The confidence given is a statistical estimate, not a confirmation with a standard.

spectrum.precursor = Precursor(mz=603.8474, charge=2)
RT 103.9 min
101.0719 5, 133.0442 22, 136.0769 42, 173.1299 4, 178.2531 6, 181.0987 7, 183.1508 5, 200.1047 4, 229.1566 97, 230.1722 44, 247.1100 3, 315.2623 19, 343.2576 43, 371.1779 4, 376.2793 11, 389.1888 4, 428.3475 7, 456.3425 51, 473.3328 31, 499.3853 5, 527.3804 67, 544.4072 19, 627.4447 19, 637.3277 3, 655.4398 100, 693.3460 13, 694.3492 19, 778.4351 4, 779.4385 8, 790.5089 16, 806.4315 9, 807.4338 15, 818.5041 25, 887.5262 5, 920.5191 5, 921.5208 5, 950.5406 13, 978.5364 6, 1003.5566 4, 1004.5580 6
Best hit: [+229.1629]-IIAQYC[+57.0215]PL
Probability correct: 0.99
Mods: a TMT 6/10/11-plex tag on the N-terminus and carbamidomethylation on C6; Mass error: +10.0 ppm; Share of listed intensity explained: 77%; Cleavages seen: 6 of 7; Measured neutral mass: 1205.680 Da; Specificity: one end was not made by the enzyme
Explained peaks:
655.4398 b4
229.1566 y2
527.3804 b3
456.3425 b2
230.1722 whole tag
343.2576 b1
136.0769 Y immonium
818.5041 b5
133.0442 C(cam) immonium
627.4447 a4
315.2623 a1
790.5089 a5
950.5406 a6
428.3475 a2
978.5364 b6
101.0719 Q immonium
499.3853 a3
371.1779 y3-H2O
389.1888 y3
200.1047 internal-AQ

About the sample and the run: The sample was obtained from Desulfitobacterium hafniense DCB-2. Desulfitobacterium hafniense strain DCB-2 was grown in six conditions (pyruvate fermentation and five respiratory combinations of electron donors: pyruvate, lactate, H2; and acceptors: fumarate, the organohalide 3-chloro-4-hydroxyphenylacetate) to identify proteins linked to each energy metabolism. Triplicate cultures (18 samples) were split over two TMT10plex sets with a pooled bridge channel, each set fractionated into 12 OFF-Gel fractions. Sample conditions: strain: DCB-2; material: cells; extract: OFF-Gel peptide fraction; fraction: 07. Digestion was done with trypsin. Fragmentation: HCD; instrument: Orbitrap Fusion Lumos.